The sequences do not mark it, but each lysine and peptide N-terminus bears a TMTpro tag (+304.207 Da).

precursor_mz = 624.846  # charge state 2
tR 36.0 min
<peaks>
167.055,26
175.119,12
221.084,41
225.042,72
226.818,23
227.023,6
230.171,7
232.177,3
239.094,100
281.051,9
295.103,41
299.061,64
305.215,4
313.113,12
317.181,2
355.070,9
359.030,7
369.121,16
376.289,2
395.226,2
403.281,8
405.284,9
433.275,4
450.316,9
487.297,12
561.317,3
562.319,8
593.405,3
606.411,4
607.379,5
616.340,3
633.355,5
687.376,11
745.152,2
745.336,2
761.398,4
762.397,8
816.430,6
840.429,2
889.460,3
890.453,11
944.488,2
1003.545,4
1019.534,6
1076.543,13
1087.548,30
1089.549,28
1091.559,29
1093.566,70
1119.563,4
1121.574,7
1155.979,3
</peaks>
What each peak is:
487.297	y4
175.119	y1
687.376	y6
890.453	b5
405.284	a1
762.397	b4
562.319	b2
816.430	y7
633.355	b3
1003.545	b6
305.215	cleaved tag
433.275	b1
616.340	y5
Top hit: QEAEQLAR [90%]
Mods: only the fixed ones; Theoretical neutral mass: 1247.6795 Da; Explained intensity: 12%; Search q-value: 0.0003; Measured neutral mass: 1247.677 Da

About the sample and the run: The enzyme used for digestion was trypsin. Data acquired on Orbitrap Fusion Lumos.